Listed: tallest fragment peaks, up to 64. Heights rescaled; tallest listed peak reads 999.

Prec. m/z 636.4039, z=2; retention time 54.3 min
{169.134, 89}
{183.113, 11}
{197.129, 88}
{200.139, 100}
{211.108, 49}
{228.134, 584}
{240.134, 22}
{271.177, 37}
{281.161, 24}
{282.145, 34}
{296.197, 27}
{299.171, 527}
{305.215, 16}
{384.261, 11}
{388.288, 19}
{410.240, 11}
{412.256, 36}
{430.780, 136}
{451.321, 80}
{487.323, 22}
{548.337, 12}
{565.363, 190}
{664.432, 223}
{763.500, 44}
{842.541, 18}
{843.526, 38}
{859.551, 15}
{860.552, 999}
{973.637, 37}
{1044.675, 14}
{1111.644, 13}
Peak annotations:
* 451.321 = y1
* 565.363 = y2
* 664.432 = y3
* 763.500 = y4
* 860.552 = y5
* 430.780 = y5++
* 973.637 = y6
* 487.323 = y6++
* 1044.675 = y7
* 228.134 = b2
* 299.171 = b3
* 412.256 = b4
* 548.337 = y2-NH3
* 843.526 = y5-NH3
* 211.108 = b2-NH3
* 281.161 = b3-H2O
* 282.145 = b3-NH3
* 200.139 = a2
* 271.177 = a3
* 384.261 = a4
* 169.134 = internal PV-CO
* 197.129 = internal PV
* 296.197 = internal PVV
* 410.240 = internal PVVN
* 305.215 = tag ion
Sequence: NLAIPVVNK[+304.2071]
Match confidence: 99%
Also possible: none in contention
Modifications: a TMTpro tag on K9 | Elemental formula: C52[13C]7H103N13[15N]2O15 | Monoisotopic mass: 1270.7934 Da | Error: -0.1 ppm | Explained intensity: 97% | Backbone bonds with an ion: 7 of 8 | Observed mass: 1270.793 Da | Order not shown by the fragments: N1-L2

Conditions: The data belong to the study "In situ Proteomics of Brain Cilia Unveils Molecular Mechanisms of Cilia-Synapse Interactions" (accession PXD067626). Organism: Mus musculus. Recorded for this sample: extract: streptavidin-enriched biotinylated proteins; fraction: fraction 7. Proteins were cut into peptides with trypsin. The spectra were recorded with HCD fragmentation.